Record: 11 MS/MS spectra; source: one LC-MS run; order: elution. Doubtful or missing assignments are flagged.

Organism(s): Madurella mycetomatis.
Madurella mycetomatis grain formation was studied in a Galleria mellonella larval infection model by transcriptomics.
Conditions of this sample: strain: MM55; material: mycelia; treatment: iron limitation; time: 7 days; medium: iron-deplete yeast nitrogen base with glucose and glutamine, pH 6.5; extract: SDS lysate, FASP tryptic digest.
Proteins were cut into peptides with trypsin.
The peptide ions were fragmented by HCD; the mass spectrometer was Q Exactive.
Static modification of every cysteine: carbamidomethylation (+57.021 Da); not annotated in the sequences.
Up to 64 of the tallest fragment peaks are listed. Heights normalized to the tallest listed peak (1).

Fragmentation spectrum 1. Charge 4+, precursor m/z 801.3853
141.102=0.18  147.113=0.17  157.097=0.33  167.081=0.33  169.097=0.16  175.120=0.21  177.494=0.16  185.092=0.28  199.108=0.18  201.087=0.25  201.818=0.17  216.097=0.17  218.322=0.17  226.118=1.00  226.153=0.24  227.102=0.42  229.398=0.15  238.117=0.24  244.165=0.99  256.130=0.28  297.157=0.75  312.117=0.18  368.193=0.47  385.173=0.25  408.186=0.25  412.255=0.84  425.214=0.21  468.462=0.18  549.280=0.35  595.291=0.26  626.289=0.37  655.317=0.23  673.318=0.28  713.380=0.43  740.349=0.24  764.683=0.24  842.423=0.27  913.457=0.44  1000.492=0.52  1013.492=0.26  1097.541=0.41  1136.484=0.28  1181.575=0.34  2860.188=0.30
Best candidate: EAEPQAAPEPSSQETKPASPAPSAEEATPAPK as its M+2 isotope (moderate, 80%); else EAEPQAAPEPSSQ[+0.9840]ETKPASPAPSAEEATPAPK as its M+1 isotope (very weak, 5%)
Observed mass: 3201.512 Da (M+2 peak)
Assigned peaks for the first candidate: 147.11 [y1]; 201.09 [b2]; 226.15 [y2-H2O]; 238.12 [PAS-H2O internal]; 244.17 [y2]; 256.13 [PAS internal]; 297.16 [PQA internal]; 312.12 [b3-H2O]; 368.19 [PQAA internal]; 385.17 [PSAE internal]; 412.26 [y4]; 549.28 [y11²⁺]; 713.38 [y7]; 842.42 [y8]; 913.46 [y9]; 1000.49 [y10]; 1097.54 [y11]

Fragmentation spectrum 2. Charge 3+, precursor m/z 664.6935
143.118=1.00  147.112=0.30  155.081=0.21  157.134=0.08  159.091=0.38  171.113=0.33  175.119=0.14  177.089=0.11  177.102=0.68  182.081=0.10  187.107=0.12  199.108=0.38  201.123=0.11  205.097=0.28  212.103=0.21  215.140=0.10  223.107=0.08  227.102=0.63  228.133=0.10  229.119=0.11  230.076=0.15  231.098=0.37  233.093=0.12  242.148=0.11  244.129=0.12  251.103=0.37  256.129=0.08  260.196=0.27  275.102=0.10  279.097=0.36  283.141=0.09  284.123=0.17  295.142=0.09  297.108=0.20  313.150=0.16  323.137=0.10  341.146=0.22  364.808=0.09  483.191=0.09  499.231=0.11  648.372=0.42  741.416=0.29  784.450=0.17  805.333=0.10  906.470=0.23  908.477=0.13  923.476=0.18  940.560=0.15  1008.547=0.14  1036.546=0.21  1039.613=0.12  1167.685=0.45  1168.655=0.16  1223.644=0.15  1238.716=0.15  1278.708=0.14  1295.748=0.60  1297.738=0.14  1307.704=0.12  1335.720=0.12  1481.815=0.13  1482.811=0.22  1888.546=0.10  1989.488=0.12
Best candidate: AVGGPEWGAGAVRPEQGLLK (very strong, 99%)
Mass error: -0.1 ppm; Observed mass: 1991.059 Da
Assigned peaks: 143.12 [a2]; 147.11 [y1]; 159.09 [immonium W]; 171.11 [b2]; 212.10 [GGP internal]; 228.13 [b3]; 260.20 [y2]; 284.12 [GPE internal]; 341.15 [GGPE internal]; 648.37 [y13²⁺]; 741.42 [y14²⁺]; 784.45 [y7]; 923.48 [b19²⁺]; 940.56 [y8]; 1039.61 [y9]; 1167.69 [y11]; 1238.72 [y12]; 1278.71 [y13-NH3]; 1295.75 [y13]; 1481.82 [y14]; 1482.81 [y14 M+1]

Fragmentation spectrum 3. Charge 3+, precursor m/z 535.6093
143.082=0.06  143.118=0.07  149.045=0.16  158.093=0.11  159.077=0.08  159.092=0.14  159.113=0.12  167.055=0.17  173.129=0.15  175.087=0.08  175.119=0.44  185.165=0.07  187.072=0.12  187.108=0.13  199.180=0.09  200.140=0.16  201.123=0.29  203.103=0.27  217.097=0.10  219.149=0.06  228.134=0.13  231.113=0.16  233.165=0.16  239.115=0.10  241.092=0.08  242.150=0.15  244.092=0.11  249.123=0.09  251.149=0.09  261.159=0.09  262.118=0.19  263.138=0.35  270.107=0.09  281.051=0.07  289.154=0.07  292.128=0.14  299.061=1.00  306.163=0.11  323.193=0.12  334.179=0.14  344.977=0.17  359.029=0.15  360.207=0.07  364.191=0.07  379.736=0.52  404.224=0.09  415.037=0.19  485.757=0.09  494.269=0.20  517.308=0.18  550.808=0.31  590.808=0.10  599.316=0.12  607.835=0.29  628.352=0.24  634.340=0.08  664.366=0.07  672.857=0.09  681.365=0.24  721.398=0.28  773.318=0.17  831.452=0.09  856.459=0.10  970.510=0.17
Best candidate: GGEFNLNDLNSLRR (very strong, 99%)
Mass error: -0.4 ppm; Observed mass: 1603.806 Da
Assigned peaks: 158.09 [y1-NH3]; 175.12 [y1]; 244.09 [b3]; 323.19 [y5²⁺]; 379.74 [y6²⁺]; 485.76 [y8-NH3²⁺]; 494.27 [y8²⁺]; 550.81 [y9²⁺]; 599.32 [y10-NH3²⁺]; 607.84 [y10²⁺]; 628.35 [y5-NH3]; 672.86 [y11-NH3²⁺]; 681.37 [y11²⁺]; 856.46 [y7-NH3]; 970.51 [y8-NH3]

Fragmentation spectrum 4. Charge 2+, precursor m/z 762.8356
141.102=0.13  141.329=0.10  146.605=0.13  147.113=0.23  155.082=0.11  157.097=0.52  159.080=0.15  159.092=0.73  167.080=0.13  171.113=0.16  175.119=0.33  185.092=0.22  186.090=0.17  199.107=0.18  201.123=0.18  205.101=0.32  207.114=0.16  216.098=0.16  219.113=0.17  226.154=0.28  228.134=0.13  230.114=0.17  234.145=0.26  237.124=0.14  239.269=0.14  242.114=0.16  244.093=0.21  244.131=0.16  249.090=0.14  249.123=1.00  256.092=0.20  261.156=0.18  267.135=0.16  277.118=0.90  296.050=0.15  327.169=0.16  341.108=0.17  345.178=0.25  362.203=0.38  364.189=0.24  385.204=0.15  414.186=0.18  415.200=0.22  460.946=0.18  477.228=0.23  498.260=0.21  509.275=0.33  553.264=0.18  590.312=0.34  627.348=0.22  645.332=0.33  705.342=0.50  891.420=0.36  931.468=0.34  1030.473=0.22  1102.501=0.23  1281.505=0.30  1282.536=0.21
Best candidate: FEFAENDYFTNK (moderate, 80%)
Observed mass: 1523.657 Da
Assigned peaks: 147.11 [y1]; 244.13 [y2-NH3]; 249.12 [a2]; 261.16 [y2]; 277.12 [b2]; 345.18 [y3-NH3]; 362.20 [y3]; 509.28 [y4]

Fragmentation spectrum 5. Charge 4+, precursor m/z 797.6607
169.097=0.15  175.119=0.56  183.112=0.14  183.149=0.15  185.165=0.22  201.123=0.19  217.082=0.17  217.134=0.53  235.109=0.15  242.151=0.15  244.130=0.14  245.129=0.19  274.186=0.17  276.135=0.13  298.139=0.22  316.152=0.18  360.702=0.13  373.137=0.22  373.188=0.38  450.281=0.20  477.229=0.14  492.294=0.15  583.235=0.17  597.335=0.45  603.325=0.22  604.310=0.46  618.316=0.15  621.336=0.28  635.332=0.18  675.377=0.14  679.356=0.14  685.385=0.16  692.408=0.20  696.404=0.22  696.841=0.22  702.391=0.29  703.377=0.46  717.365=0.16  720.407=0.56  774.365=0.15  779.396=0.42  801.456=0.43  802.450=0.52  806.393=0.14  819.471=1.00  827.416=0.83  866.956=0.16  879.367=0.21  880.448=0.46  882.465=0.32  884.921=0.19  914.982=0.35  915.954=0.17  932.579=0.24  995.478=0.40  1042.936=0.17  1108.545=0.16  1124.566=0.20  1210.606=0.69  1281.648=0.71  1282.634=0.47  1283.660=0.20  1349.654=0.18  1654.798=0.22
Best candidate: QLLHEVVIQEDLDPFQASKDTAEEFKR as its M+2 isotope (very strong, 99%)
Observed mass: 3186.614 Da (M+2 peak)
Assigned peaks: 175.12 [y1]; 217.08 [DT internal]; 217.13 [y3-NH3²⁺]; 242.15 [b2]; 244.13 [KD internal]; 245.13 [PF internal]; 276.14 [FQ internal]; 360.70 [b6²⁺]; 373.14 [QED internal]; 373.19 [PFQ internal]; 450.28 [y3]; 492.29 [b4]; 603.33 [b5-H2O]; 604.31 [b5-NH3]; 621.34 [b5]; 692.41 [a6]; 696.84 [y12-NH3²⁺]; 702.39 [b6-H2O]; 703.38 [b6-NH3]; 720.41 [b6]; 779.40 [y6]; 801.46 [b7-H2O]; 802.45 [b7-NH3]; 819.47 [b7]; 827.42 [y14²⁺]; 880.45 [y7]; 884.92 [y15²⁺]; 995.48 [y8]; 1210.61 [y10]; 1281.65 [y11]

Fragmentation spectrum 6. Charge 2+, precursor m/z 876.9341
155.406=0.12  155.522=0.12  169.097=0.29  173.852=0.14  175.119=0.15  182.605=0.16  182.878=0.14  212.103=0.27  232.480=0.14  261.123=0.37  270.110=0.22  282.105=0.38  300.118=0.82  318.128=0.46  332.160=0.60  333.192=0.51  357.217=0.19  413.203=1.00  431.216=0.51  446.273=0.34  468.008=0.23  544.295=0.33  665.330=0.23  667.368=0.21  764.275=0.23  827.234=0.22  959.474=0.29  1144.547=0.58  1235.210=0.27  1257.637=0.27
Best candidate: YPAYINADAQDLLER as its M+1 isotope (strong, 90%)
Observed mass: 1751.854 Da (M+1 peak)
Assigned peaks: 175.12 [y1]; 261.12 [b2]; 332.16 [b3]; 959.47 [y8]; 1144.55 [y10]; 1257.64 [y11]

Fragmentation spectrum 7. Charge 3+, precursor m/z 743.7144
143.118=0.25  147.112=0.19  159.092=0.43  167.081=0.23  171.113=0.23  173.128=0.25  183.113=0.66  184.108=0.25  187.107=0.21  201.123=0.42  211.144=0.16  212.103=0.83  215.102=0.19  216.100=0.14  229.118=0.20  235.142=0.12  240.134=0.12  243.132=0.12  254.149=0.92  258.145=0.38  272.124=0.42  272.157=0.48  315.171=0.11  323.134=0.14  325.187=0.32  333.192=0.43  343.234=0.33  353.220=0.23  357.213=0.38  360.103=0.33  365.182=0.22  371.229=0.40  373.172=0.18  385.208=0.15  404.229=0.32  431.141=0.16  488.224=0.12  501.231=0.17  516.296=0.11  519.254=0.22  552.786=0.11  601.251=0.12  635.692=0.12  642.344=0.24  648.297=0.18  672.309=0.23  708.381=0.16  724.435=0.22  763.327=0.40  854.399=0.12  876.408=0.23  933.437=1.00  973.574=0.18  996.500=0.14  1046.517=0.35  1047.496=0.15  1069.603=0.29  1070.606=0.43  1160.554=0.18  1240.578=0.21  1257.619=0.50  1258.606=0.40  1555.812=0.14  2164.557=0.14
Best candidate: LSAVVGDLSQPNLGIDEDAWK as its M+2 isotope (very strong, 99%)
Observed mass: 2228.121 Da (M+2 peak)
Assigned peaks: 143.12 [AV-CO internal]; 147.11 [y1]; 159.09 [immonium W]; 171.11 [AV internal]; 173.13 [a2]; 183.11 [b2-H2O]; 184.11 [PN-CO internal]; 201.12 [b2]; 212.10 [PN internal]; 216.10 [SQ internal]; 229.12 [DL internal]; 240.13 [SAV-H2O internal]; 254.15 [b3-H2O]; 258.15 [SAV internal]; 272.12 [VGD internal]; 272.16 [b3]; 325.19 [PNL internal]; 333.19 [y2]; 343.23 [a4]; 353.22 [b4-H2O]; 357.21 [SAVV internal]; 360.10 [DED internal]; 371.23 [b4]; 373.17 [GDLS internal]; 385.21 [VGDL internal]; 404.23 [y3]; 431.14 [DEDA internal]; 519.25 [y4]; 642.34 [b7]; 648.30 [y5]; 763.33 [y6]; 876.41 [y7]; 933.44 [y8]; 1046.52 [y9]; 1160.55 [y10]; 1240.58 [y11-NH3]; 1257.62 [y11]

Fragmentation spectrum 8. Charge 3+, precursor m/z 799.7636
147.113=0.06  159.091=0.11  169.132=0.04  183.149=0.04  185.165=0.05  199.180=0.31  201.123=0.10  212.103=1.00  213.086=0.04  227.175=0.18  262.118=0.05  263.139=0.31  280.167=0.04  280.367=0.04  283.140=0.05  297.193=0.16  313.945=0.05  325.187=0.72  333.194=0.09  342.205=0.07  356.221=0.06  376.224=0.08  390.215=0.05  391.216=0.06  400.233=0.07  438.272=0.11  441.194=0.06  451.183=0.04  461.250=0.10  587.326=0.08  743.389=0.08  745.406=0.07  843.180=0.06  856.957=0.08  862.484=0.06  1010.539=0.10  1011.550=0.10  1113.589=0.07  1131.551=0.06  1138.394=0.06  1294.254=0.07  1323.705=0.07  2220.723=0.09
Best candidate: ILLDLDENFGRVPLGPGQAGWK as its M+2 isotope (strong, 90%)
Observed mass: 2396.269 Da (M+2 peak)
Assigned peaks: 147.11 [y1]; 159.09 [immonium W]; 199.18 [a2]; 212.10 [GPG internal]; 227.18 [b2]; 283.14 [PGQ internal]; 325.19 [LGPG internal]; 333.19 [y2]; 342.21 [LLD internal]; 390.22 [y3]; 461.25 [y4]; 743.39 [y7]; 856.96 [y16²⁺]; 1010.54 [y10]; 1011.55 [y10 M+1]

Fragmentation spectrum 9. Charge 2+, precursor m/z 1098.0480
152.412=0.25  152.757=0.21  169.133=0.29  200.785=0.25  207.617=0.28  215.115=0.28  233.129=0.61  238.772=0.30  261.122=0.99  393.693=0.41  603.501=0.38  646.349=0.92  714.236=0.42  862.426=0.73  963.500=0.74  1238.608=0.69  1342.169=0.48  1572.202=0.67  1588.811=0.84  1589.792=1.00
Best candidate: TLPYMPGPVNYVTDAITEGR as its M+1 isotope (weak, 60%)
Observed mass: 2194.081 Da (M+1 peak)
Assigned peaks: 215.12 [y2-NH3]; 646.35 [y6]; 862.43 [y8]; 1238.61 [y11]; 1588.81 [y15]

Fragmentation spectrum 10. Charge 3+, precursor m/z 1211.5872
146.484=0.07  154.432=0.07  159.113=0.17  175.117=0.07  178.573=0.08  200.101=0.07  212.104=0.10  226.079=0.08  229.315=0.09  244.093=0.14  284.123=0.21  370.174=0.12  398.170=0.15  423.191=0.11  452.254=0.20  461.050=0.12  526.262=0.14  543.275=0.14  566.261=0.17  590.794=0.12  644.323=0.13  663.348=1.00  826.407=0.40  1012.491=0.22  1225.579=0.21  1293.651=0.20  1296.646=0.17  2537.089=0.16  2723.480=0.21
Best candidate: SVENITPADPANPDSIEQLTNEAGGVWYPNSAFK as its M+1 isotope (weak, 55%)
Observed mass: 3631.740 Da (M+1 peak)
Assigned peaks: 159.11 [a2]; 212.10 [NP internal]; 244.09 [EN internal]; 284.12 [PAD internal]; 370.17 [PNSA internal]; 398.17 [DPAN internal]; 452.25 [y4]; 543.28 [b5]; 566.26 [PADPAN internal]; 644.32 [b6]; 663.35 [y6]; 826.41 [y7]; 1012.49 [y8]; 1225.58 [y11]; 1296.65 [y12]

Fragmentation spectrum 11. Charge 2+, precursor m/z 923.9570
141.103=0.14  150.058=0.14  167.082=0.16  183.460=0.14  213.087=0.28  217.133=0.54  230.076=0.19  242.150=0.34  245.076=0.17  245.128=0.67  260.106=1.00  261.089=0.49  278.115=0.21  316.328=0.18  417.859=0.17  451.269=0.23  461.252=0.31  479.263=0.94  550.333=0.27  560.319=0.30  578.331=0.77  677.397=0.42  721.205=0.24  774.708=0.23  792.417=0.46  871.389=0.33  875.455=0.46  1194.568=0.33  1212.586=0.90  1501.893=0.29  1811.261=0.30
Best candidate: EVLHVVDTFGDPFIQM (strong, 90%)
Mass error: +1.3 ppm; Observed mass: 1845.899 Da
Assigned peaks: 150.06 [y1]; 213.09 [DP internal]; 217.13 [PF-CO internal]; 242.15 [IQ internal]; 245.13 [PF internal]; 260.11 [y2-H2O]; 261.09 [y2-NH3]; 278.12 [y2]; 451.27 [a4]; 461.25 [b4-H2O]; 479.26 [b4]; 550.33 [a5]; 560.32 [b5-H2O]; 578.33 [b5]; 677.40 [b6]; 792.42 [b7]; 875.46 [b8-H2O]; 1194.57 [b11-H2O]; 1212.59 [b11]